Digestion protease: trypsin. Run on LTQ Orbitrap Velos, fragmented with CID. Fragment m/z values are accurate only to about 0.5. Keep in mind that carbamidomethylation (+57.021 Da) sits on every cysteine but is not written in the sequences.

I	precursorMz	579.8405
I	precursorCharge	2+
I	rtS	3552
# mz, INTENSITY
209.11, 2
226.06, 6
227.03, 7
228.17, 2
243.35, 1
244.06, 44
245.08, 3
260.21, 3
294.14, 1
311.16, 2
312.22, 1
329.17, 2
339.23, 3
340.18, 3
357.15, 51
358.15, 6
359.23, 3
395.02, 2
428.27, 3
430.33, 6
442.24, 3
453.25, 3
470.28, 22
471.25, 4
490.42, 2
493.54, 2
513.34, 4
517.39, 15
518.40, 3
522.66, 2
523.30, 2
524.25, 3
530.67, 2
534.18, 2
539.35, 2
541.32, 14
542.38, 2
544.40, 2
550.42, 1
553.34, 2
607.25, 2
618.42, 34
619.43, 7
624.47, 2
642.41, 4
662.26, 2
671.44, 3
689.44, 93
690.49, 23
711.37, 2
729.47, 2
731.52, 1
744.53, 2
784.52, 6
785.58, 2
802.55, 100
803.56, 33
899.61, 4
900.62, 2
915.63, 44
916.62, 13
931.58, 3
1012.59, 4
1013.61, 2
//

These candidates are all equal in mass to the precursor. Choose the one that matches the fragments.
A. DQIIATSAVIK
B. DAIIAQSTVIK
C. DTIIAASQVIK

Selected: A, DQIIATSAVIK. Count the b and y ions that match: 17 for A, 6 for B and 5 for C.

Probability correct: 99%
Annotated peaks:
m/z 226.06: b2-H2O
m/z 227.03: b2-NH3
m/z 244.06: b2
m/z 260.21: y2
m/z 329.17: a3
m/z 339.23: b3-H2O
m/z 357.15: b3
m/z 358.15: b3 M+1
m/z 430.33: y4
m/z 442.24: a4
m/z 453.25: b4-NH3
m/z 470.28: b4
m/z 471.25: b4 M+1
m/z 517.39: y5
m/z 518.40: y5 M+1
m/z 524.25: b5-NH3
m/z 541.32: b5
m/z 542.38: b5 M+1
m/z 618.42: y6
m/z 619.43: y6 M+1
m/z 642.41: b6
m/z 671.44: y7-H2O
m/z 689.44: y7
m/z 690.49: y7 M+1
m/z 711.37: b7-H2O
m/z 729.47: b7
m/z 784.52: y8-H2O
m/z 802.55: y8
m/z 803.56: y8 M+1
m/z 899.61: b9
m/z 900.62: b9 M+1
m/z 915.63: y9
m/z 916.62: y9 M+1
m/z 1012.59: b10
m/z 1013.61: b10 M+1